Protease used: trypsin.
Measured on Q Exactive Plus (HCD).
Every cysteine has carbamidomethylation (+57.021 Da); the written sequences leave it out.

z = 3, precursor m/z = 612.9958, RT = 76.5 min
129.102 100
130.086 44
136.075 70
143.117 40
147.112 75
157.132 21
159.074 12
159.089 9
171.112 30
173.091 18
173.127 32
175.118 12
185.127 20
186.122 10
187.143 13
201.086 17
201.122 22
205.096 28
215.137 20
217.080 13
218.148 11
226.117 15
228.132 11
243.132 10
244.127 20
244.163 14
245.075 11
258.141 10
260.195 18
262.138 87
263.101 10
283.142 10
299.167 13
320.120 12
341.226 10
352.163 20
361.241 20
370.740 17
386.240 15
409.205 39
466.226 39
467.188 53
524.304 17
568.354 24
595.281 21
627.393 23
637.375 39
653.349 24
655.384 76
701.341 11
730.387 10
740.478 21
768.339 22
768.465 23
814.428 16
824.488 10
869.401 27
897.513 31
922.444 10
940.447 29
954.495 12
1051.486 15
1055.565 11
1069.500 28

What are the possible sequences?
ALRVQSIEATDQ(deam)YTLK (99%)

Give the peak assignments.
ion	m/z
y1-H2O	129.10
y1-NH3	130.09
Y immonium	136.08
y1	147.11
a2	157.13
b2	185.13
y2	260.20
b3	341.23
y3	361.24
y4	524.30
b5	568.35
a6	627.39
b6-H2O	637.38
y5	653.35
b6	655.38
b7	768.47
b8	897.51
y8-H2O	922.44
y8	940.45
y9-H2O	1051.49
y9	1069.50

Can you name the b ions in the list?
b2, b3, b5, b6, b7 and b8.

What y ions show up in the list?
y1, y2, y3, y4, y5, y8 and y9.

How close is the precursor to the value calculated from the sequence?
Since the calculated m/z is 612.9949, the error works out to +1.5 ppm.